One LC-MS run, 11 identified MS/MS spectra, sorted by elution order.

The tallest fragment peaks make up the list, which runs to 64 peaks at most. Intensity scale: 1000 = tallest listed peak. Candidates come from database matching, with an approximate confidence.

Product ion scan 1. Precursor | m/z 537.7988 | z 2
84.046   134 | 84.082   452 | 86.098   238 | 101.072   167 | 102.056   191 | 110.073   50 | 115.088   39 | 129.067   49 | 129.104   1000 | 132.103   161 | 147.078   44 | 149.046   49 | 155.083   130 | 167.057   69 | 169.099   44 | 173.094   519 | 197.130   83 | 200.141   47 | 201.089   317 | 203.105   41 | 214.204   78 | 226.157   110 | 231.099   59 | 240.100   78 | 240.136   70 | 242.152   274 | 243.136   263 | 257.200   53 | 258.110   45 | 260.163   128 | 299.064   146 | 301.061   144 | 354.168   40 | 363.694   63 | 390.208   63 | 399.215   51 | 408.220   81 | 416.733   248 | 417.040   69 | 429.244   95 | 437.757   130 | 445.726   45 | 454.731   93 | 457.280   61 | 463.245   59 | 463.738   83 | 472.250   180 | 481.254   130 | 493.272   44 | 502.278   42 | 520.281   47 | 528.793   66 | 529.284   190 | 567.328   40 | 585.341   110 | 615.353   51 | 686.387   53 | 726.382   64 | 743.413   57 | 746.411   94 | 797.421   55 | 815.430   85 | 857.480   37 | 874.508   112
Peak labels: 132.103 [y1 +L], 260.163 [y2 +Q], 746.411 [y6], 874.508 [y7 +K], 437.757 [y7^2], 502.278 [y8^2 +E], 201.089 [b2 +AE], 457.280 [b4 +KK], 585.341 [b5 +Q], 686.387 [b6 +T], 815.430 [b7 +E], 408.220 [b7^2], 472.250 [b8^2 +Q], 242.152 [y2-H2O], 243.136 [y2-NH3], 857.480 [y7-NH3], 429.244 [y7-NH3^2], 493.272 [y8-H2O^2], 567.328 [b5-H2O], 797.421 [b7-H2O], 399.215 [b7-H2O^2], 463.245 [b8-H2O^2], 463.738 [b8-NH3^2], 173.094 [a2], 528.793 [parent-H2O^2], 529.284 [parent-NH3^2], 203.105 [internal TE-CO], 231.099 [internal TE], 240.100 [internal EQ-H2O], 257.200 [internal KK], 258.110 [internal EQ], 84.046 [E-H2O immonium], 84.082 [K-NH3 immonium], 86.098 [L/I immonium], 101.072 [Q immonium], 102.056 [E immonium]
Candidate peptides:
#1 AEKKQTEQL (high)
Calculated mass: 1073.5717 Da
Intensity explained: 61%
Taxon: Homo sapiens

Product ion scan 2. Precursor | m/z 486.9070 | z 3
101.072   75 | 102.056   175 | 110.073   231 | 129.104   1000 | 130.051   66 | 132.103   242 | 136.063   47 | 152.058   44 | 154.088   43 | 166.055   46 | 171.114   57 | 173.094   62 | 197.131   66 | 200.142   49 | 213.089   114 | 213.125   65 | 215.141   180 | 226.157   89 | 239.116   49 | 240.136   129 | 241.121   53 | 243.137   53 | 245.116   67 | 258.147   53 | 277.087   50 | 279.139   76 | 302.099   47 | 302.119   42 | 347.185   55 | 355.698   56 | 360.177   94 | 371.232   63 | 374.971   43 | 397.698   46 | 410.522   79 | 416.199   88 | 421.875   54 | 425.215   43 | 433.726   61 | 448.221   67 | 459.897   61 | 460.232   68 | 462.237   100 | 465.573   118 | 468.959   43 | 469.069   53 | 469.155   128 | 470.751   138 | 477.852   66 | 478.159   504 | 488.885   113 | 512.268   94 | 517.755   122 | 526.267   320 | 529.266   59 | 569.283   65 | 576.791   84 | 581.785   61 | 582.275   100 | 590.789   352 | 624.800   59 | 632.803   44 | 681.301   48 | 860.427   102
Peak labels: 132.103 [y1 +L], 279.139 [y2 +M[+15.9949]], 258.147 [b2 +KE], 371.232 [b3 +I], 433.726 [b7^2], 462.237 [b8^2 +G], 526.267 [b9^2 +Q], 590.789 [b10^2 +E], 215.141 [y2-CH4SO], 529.266 [y5-CH4SO], 240.136 [b2-H2O], 241.121 [b2-NH3], 425.215 [b7-NH3^2], 517.755 [b9-NH3^2], 581.785 [b10-H2O^2], 582.275 [b10-NH3^2], 465.573 [parent-CH4SO^3], 101.072 [Q immonium], 102.056 [E immonium], 110.073 [H immonium]
Candidate peptides:
#1 KEIETHQGQEM[+15.9949]L (high)
Calculated mass: 1457.6820 Da
Intensity explained: 38%
Taxon: Homo sapiens

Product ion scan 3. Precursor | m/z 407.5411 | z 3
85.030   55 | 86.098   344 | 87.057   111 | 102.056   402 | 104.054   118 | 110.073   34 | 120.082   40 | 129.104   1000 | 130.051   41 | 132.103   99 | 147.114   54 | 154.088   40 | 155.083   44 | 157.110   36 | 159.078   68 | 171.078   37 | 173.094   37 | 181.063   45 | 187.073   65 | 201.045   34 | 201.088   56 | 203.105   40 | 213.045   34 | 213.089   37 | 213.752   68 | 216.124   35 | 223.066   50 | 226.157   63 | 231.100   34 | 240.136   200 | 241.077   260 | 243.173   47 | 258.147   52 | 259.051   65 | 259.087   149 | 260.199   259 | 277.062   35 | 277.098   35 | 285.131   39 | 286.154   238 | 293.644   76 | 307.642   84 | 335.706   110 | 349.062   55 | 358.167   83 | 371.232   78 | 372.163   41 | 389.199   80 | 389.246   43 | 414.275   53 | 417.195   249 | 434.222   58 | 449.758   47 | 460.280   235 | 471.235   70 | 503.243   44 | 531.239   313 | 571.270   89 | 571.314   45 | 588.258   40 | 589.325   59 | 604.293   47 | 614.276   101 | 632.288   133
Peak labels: 132.103 [y1 +L], 260.199 [y2 +K], 389.246 [y3 +E], 460.280 [y4 +A], 589.325 [y5 +E], 286.154 [b2 +RE], 417.195 [b3 +M], 531.239 [b4 +N], 632.288 [b5 +T], 243.173 [y2-NH3], 371.232 [y3-H2O], 571.314 [y5-H2O], 614.276 [b5-H2O], 307.642 [b5-H2O^2], 372.163 [b6-H2O^2], 389.199 [a3], 503.243 [a4], 604.293 [a5], 86.098 [L/I immonium], 87.057 [N immonium], 102.056 [E immonium], 104.054 [M immonium]
Candidate peptides:
#1 REMNTEAEKL (high)
Calculated mass: 1219.5867 Da
Intensity explained: 47%
Taxon: Homo sapiens

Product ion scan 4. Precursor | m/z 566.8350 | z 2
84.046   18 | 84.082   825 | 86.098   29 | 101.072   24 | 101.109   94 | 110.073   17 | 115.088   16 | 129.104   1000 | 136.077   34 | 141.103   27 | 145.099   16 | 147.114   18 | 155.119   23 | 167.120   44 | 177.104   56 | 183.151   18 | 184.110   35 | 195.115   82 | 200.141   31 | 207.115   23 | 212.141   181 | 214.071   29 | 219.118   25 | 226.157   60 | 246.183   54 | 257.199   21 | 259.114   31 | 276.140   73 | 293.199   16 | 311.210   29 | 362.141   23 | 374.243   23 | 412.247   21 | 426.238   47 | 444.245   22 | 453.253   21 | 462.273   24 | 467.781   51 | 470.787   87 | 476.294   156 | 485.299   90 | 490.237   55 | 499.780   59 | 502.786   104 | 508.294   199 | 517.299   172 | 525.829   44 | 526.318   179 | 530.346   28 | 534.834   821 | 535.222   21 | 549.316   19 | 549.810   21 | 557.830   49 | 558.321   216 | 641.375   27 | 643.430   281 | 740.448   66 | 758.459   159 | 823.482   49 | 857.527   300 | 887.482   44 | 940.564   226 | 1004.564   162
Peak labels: 246.183 [y2 +KV], 374.243 [y4 +GA], 530.346 [y5 +R], 643.430 [y6 +L], 758.459 [y7 +D], 857.527 [y8 +V], 1004.564 [y9 +M[+15.9949]], 502.786 [y9^2], 276.140 [b2 +KM[+15.9949]], 490.237 [b4 +VD], 887.482 [b8], 444.245 [b8^2], 508.294 [b9^2 +K], 740.448 [y7-H2O], 940.564 [y9-CH4SO], 470.787 [y9-CH4SO^2], 212.141 [b2-CH4SO], 259.114 [b2-NH3], 311.210 [b3-CH4SO], 426.238 [b4-CH4SO], 823.482 [b8-CH4SO], 499.780 [b9-NH3^2], 101.109 [a1], 534.834 [parent-CH4SO^2], 557.830 [parent-H2O^2], 558.321 [parent-NH3^2], 362.141 [internal M[+15.9949]VD], 84.082 [K-NH3 immonium], 86.098 [L/I immonium]
Candidate peptides:
#1 KM[+15.9949]VDLRGAKV (high)
Calculated mass: 1131.6434 Da
Intensity explained: 64%
Taxon: Homo sapiens

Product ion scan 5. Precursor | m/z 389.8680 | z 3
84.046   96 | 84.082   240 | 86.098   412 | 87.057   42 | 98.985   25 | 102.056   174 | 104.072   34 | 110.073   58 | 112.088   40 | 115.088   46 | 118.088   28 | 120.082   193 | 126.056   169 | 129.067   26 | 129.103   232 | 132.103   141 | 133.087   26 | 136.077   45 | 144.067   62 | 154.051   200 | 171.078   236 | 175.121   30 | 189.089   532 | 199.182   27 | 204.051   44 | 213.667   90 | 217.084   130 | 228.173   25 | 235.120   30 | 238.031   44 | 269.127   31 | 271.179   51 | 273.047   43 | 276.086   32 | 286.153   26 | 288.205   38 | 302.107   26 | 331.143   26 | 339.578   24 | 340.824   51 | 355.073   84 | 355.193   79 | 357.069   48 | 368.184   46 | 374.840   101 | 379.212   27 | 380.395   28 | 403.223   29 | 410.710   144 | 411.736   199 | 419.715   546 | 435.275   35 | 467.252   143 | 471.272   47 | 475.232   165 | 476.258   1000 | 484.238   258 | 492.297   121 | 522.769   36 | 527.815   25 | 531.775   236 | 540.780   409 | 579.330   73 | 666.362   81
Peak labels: 132.103 [y1 +L], 288.205 [y2 +R], 435.275 [y3 +F], 492.297 [y4 +G], 579.330 [y5 +S], 666.362 [y6 +S], 411.736 [y7^2 +R], 476.258 [y8^2 +E], 540.780 [y9^2 +E], 217.084 [b2 +SE], 271.179 [y2-NH3], 403.223 [y7-NH3^2], 467.252 [y8-H2O^2], 531.775 [y9-H2O^2], 189.089 [a2], 286.153 [internal ER], 84.046 [E-H2O immonium], 86.098 [L/I immonium], 102.056 [E immonium], 112.088 [R-NH3 immonium], 120.082 [F immonium]
Candidate peptides:
#1 SEERSSGFRL (high)
Calculated mass: 1166.5680 Da
Intensity explained: 53%
Taxon: Homo sapiens

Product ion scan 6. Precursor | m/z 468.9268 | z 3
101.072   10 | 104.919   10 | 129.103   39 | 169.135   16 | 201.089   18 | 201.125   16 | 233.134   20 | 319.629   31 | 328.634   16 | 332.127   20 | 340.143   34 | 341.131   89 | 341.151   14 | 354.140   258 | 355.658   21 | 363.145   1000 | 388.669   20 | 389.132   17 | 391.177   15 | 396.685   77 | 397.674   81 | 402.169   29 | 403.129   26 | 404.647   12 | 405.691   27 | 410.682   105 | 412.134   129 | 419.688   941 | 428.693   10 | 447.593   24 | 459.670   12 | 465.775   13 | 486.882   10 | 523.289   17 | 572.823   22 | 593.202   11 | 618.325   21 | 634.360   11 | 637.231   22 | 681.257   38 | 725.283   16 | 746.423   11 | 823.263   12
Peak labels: 618.325 [y6], 746.423 [y7 +K], 465.775 [y9^2 +LA], 523.289 [y10^2 +D], 572.823 [y11^2 +V], 201.089 [y2-H2O], 233.134 [a2], 447.593 [parent-CH4SO^3]
Candidate peptides:
#1 M[+15.9949]LVDLAKSRGVEA (fairly high)
Calculated mass: 1403.7443 Da
Intensity explained: 4%
Taxon: Homo sapiens

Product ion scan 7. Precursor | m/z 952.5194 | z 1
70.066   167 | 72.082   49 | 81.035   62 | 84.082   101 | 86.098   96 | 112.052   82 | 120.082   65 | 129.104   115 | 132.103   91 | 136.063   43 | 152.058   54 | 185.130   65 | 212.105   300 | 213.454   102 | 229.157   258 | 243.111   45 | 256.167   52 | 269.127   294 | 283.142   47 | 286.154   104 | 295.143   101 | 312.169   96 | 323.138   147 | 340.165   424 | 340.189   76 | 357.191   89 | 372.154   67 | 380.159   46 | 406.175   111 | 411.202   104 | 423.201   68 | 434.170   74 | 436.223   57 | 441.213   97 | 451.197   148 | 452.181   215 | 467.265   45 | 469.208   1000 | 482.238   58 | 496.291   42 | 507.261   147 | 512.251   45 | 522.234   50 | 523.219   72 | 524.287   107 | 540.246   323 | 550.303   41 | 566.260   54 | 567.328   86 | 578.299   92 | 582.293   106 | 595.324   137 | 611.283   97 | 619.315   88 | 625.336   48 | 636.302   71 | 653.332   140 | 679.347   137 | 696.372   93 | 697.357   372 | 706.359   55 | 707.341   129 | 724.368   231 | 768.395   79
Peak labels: 132.103 [y1 +L], 229.157 [y2 +P], 697.357 [y7], 768.395 [y8 +A], 185.130 [b2 +LA], 256.167 [b3 +A], 467.265 [b5 +PN], 524.287 [b6 +G], 595.324 [b7 +A], 724.368 [b8 +E], 340.189 [y3-H2O], 582.293 [y6-H2O], 679.347 [y7-H2O], 507.261 [b6-NH3], 578.299 [b7-NH3], 706.359 [b8-H2O], 707.341 [b8-NH3], 496.291 [a6], 567.328 [a7], 696.372 [a8], 243.111 [internal NGA], 269.127 [internal PNG], 283.142 [internal APN], 340.165 [internal APNG], 372.154 [internal NGAE], 469.208 [internal PNGAE], 566.260 [internal PNGAEP], 70.066 [P immonium], 86.098 [L/I immonium]
Candidate peptides:
#1 LAAPNGAEPL (high)
Calculated mass: 951.5025 Da
Intensity explained: 57%
Taxon: Homo sapiens

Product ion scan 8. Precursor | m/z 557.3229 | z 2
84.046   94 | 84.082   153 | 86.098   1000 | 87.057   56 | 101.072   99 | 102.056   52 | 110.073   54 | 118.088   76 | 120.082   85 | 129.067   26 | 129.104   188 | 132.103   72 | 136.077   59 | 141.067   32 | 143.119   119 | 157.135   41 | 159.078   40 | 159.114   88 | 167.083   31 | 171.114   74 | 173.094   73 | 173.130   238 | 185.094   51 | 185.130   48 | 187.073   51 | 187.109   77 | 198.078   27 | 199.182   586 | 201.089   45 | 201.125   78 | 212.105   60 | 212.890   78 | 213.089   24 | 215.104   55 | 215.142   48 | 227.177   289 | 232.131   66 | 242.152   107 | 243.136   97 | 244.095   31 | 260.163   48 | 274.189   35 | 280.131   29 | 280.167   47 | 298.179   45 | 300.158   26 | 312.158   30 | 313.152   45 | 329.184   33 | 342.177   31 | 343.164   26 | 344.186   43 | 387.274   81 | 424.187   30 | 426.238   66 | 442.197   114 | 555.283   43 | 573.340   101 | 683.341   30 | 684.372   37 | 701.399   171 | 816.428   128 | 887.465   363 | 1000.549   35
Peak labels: 118.088 [y1 +V], 274.189 [y2 +R], 387.274 [y3 +I], 573.340 [y5 +GE], 701.399 [y6 +Q], 816.428 [y7 +D], 887.465 [y8 +A], 1000.549 [y9 +L], 227.177 [b2 +LL], 684.372 [y6-NH3], 199.182 [a2], 157.135 [internal LA-CO], 159.078 [internal AD-CO], 185.130 [internal LA], 187.073 [internal AD], 215.142 [internal EI-CO], 243.136 [internal EI], 244.095 [internal DQ], 300.158 [internal LAD], 84.046 [E-H2O immonium], 86.098 [L/I immonium], 101.072 [Q immonium], 102.056 [E immonium]
Candidate peptides:
#1 LLADQGEIRV (high)
Calculated mass: 1112.6190 Da
Intensity explained: 57%
Taxon: Homo sapiens

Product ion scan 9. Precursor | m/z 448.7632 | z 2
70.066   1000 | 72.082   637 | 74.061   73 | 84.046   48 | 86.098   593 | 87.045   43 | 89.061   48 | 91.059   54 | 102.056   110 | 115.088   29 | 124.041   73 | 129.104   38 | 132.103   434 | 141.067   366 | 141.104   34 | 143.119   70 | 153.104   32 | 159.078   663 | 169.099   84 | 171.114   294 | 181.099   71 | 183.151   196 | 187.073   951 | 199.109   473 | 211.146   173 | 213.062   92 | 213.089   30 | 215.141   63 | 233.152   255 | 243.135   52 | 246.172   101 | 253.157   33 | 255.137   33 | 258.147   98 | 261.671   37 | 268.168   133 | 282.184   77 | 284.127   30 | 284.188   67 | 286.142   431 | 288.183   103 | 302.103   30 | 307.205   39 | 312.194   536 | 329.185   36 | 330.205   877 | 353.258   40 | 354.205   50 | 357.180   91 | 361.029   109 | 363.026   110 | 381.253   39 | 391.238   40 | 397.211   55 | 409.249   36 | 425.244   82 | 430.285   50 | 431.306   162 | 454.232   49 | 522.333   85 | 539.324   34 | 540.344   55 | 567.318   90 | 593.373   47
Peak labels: 132.103 [y1 +L], 233.152 [y2 +T], 330.205 [y3 +P], 540.344 [y5 +PL], 187.073 [b2 +GE], 286.142 [b3 +V], 357.180 [b4 +A], 454.232 [b5 +P], 567.318 [b6 +L], 215.141 [y2-H2O], 312.194 [y3-H2O], 522.333 [y5-H2O], 593.373 [y6-H2O], 159.078 [a2], 258.147 [a3], 329.185 [a4], 539.324 [a6], 141.104 [internal AP-CO], 143.119 [internal VA-CO], 169.099 [internal AP], 171.114 [internal VA], 181.099 [internal PT-H2O], 183.151 [internal PL-CO], 199.109 [internal PT], 211.146 [internal PL], 268.168 [internal VAP], 282.184 [internal APL], 381.253 [internal VAPL], 397.211 [internal EVAP], 409.249 [internal PLPT], 70.066 [P immonium], 72.082 [V immonium], 74.061 [T immonium], 84.046 [E-H2O immonium], 86.098 [L/I immonium], 102.056 [E immonium]
Candidate peptides:
#1 GEVAPLPTL (high)
Calculated mass: 895.5015 Da
Intensity explained: 82%
Taxon: Homo sapiens

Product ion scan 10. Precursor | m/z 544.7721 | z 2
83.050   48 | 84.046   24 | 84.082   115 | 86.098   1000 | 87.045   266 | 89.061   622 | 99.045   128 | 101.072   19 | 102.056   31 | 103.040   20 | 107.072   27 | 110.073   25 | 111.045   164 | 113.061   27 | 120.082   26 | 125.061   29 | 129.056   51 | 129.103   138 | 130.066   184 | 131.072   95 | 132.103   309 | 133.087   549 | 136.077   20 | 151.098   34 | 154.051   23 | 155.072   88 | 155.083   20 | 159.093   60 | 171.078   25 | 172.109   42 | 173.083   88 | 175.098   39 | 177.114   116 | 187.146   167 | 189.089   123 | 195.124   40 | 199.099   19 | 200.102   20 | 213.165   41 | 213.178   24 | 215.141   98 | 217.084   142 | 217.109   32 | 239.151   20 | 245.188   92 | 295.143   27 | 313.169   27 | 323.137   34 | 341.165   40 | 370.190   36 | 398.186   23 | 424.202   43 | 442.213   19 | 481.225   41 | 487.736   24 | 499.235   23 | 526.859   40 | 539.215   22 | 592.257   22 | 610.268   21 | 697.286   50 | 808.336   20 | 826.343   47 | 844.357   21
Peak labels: 132.103 [y1 +L], 245.188 [y2 +I], 217.084 [b2 +SE], 844.357 [b8], 539.215 [b6-H2O], 826.343 [b8-H2O], 189.089 [a2], 341.165 [internal PGW], 398.186 [internal GPGW], 442.213 [internal PGWT], 84.046 [E-H2O immonium], 86.098 [L/I immonium], 102.056 [E immonium], 159.093 [W immonium]
Candidate peptides:
#1 SEEGPGWTIL (fairly high)
Calculated mass: 1087.5186 Da
Intensity explained: 33%
Taxon: Homo sapiens

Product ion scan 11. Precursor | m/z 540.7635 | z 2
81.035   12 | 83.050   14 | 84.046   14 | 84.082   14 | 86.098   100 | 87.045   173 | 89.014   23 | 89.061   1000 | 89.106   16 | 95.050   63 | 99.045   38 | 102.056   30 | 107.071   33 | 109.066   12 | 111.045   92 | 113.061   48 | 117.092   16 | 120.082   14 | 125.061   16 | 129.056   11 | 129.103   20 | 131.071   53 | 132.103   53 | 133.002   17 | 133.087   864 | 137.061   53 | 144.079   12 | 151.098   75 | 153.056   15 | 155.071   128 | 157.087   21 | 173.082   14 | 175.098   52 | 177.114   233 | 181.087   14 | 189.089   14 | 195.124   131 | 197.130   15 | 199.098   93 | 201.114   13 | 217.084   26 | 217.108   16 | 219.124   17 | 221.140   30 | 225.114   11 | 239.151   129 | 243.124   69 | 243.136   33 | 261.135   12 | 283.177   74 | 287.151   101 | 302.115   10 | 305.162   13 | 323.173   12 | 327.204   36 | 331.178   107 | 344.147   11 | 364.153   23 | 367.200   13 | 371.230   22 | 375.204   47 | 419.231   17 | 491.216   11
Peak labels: 132.103 [y1 +L], 261.135 [y2 +E], 217.084 [b2 +SE], 364.153 [b3 +F], 243.136 [y2-H2O], 189.089 [a2], 84.046 [E-H2O immonium], 86.098 [L/I immonium], 102.056 [E immonium], 120.082 [F immonium]
Candidate peptides:
#1 SEFIDDIEL (fairly high)
Calculated mass: 1079.5023 Da
Intensity explained: 7%
Taxon: Homo sapiens

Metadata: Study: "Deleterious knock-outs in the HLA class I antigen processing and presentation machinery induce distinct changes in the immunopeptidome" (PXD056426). Sample: Homo sapiens. Recorded for this sample: strain: HAP1; material: cultured cells; extract: HLA class I immunopeptides (W6/32 immunoprecipitation). The samples were not digested with a protease. Instrument and fragmentation method: Q Exactive HF, HCD.